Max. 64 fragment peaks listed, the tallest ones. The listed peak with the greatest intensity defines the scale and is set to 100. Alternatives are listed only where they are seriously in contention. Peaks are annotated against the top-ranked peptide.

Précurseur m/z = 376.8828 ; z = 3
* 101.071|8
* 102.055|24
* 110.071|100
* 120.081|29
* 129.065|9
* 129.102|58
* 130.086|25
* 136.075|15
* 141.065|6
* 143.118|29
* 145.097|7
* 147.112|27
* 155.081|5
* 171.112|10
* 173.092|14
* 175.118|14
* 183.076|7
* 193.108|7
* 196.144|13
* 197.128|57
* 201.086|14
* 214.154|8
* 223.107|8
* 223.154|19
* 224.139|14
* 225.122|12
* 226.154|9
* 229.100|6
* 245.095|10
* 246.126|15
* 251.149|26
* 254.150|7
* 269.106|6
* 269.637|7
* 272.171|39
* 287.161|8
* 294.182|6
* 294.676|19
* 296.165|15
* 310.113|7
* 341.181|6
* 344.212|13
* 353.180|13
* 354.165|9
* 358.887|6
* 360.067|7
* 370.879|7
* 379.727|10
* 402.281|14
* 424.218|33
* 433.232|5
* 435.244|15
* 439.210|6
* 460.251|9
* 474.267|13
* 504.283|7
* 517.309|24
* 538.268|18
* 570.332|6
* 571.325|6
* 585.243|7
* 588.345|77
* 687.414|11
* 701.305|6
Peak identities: 147.112: y1 +K; 402.281: y3 +RV; 517.309: y4 +D; 588.345: y5 +A; 294.676: y5++; 687.414: y6 +V; 344.212: y6++; 379.727: y7++ +A; 129.102: y1-H2O; 130.086: y1-NH3; 570.332: y5-H2O; 571.325: y5-NH3; 435.244: y8-H2O++; 224.139: b2-H2O; 225.122: b2-NH3; 353.180: b3-H2O; 354.165: b3-NH3; 424.218: b4-H2O; 433.232: b8-H2O++; 101.071: a1; 214.154: a2; 370.879: precursor-H2O+++; 102.055: Imm-E
Best hit: QLEAVADRVK [99%]
PTMs: none
Calculated monoisotopic mass: 1127.6299 Da
Precursor mass error: -2.9 ppm
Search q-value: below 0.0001
Taxon: Mus musculus
Precursor neutral mass: 1127.627 Da
Order taken from the database: Q1-E3, R8-V9

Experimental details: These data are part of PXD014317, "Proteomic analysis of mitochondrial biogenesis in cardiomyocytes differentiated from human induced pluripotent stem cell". The study's record names Homo sapiens and Mus musculus. Experimental condition: material: heart; time: adult (90 days); extract: mitochondria-enriched protein extract. Proteins were proteolysed with trypsin. The measurements were made on Q Exactive.